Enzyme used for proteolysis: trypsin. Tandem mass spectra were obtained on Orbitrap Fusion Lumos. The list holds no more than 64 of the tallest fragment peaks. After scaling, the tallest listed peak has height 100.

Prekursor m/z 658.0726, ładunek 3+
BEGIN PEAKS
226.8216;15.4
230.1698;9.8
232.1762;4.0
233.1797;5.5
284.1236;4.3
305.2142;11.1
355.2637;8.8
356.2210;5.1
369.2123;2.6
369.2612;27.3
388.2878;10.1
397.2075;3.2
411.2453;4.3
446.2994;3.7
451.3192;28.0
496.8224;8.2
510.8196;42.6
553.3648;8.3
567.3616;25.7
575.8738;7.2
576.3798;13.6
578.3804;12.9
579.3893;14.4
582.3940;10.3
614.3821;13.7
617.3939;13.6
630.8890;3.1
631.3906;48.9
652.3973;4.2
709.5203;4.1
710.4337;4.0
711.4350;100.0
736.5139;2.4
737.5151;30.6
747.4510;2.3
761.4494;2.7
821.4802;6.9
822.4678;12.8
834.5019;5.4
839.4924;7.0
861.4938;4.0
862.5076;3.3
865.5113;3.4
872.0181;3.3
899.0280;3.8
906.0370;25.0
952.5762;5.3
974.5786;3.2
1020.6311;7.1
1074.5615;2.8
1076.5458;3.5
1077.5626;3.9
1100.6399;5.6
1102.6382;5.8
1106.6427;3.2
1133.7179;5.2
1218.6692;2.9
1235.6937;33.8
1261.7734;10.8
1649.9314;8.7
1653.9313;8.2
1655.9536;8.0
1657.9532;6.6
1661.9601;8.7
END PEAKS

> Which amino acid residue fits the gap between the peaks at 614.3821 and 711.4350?
Measured gap 97.0529 versus residue mass 97.0528: a match to proline (P).

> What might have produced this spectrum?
{"[TMTpro]-K[TMTpro]PGEIQPYK[TMTpro]": 0.99}

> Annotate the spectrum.
284.1236 = int. PGE | 305.2142 = whole tag | 356.2210 = y3^2+ | 369.2612 = b1^2+ | 397.2075 = int. PGEI | 446.2994 = b3^2+ | 451.3192 = y1 | 510.8196 = b4^2+ | 567.3616 = b5^2+ | 614.3821 = y2 | 631.3906 = b6^2+ | 652.3973 = prec-NH3^3+ | 709.5203 = a1 | 711.4350 = y3 | 737.5151 = b1 | 761.4494 = b8^2+ | 821.4802 = y4-H2O | 822.4678 = y4-NH3 | 839.4924 = y4 | 952.5762 = y5 | 1020.6311 = b4 | 1133.7179 = b5 | 1218.6692 = y8-NH3 | 1235.6937 = y8 | 1261.7734 = b6

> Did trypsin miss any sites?
The peptide contains none.

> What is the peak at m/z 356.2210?
The ion observed at m/z 356.2210 is y3^2+. It represents the last 3 residues (PYK), charge 2+.